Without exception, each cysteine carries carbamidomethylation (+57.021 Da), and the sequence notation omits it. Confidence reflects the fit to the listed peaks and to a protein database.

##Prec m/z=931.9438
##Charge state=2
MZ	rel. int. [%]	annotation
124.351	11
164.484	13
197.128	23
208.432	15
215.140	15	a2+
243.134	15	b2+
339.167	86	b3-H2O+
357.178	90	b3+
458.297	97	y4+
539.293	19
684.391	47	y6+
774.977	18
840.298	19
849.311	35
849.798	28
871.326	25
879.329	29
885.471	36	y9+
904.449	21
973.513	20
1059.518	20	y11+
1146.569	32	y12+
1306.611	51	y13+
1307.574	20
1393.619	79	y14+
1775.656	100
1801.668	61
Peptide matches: {"ELNLSCSSSGGSPEPTIK": "99%"}
Modified residues: only the fixed ones | Monoisotopic mass: 1861.8728 Da | Precursor mass error: +0.2 ppm | Bonds covered: 9 of 17 | Order not fixed by the main ion series: E1-L2, G10-S12, P13-E14, P15-K18

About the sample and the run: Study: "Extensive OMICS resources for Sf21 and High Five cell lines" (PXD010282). The study's record names Spodoptera frugiperda and Trichoplusia ni. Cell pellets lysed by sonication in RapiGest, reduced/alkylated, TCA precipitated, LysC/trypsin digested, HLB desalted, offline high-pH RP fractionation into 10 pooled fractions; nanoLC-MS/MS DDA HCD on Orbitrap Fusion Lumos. Digested with trypsin. Note that fragments of known charge are reported as if singly charged.